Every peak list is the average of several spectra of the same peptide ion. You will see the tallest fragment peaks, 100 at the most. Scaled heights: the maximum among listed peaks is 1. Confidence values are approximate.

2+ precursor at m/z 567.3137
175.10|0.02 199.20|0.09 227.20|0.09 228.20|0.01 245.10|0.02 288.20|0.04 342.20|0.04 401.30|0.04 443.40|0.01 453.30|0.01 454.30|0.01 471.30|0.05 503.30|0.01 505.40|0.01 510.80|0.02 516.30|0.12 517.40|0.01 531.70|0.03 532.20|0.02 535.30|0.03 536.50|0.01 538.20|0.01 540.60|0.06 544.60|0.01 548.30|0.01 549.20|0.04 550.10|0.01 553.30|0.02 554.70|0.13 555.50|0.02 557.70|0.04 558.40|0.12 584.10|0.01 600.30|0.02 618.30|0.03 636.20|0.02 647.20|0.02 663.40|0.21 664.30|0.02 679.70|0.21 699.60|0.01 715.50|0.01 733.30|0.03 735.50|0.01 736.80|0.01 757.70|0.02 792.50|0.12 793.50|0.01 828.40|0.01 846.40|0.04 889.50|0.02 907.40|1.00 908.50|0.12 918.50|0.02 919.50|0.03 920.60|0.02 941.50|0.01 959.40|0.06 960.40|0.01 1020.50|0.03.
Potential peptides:
#1 LLDEFDLIR, 99%
Calculated mass: 1132.6128 Da
Protein match: V-type proton ATPase subunit d (vma6, O13753)
Organism: Schizosaccharomyces pombe
Stretches of unproven order: none
Peak labels: y1 at 175.10; y2 at 288.20; y3 at 401.30; y4 at 516.30; y5 at 663.40; y6 at 792.50; y7 at 907.40; y8 at 1020.50; y8²⁺ at 510.80; b2 at 227.20; b3 at 342.20; b4 at 471.30; b5 at 618.30; b6 at 733.30; b7 at 846.40; b8 at 959.40; y7-H2O at 889.50; a2 at 199.20; p-H2O²⁺ at 558.40; y4+i at 517.40; y5+i at 664.30; y6+i at 793.50; y7+i at 908.50; b8+i at 960.40

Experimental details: Sample: Schizosaccharomyces pombe. Note that fragmentation was by CID. Fragment masses are of low resolution, good to about 0.5 m/z.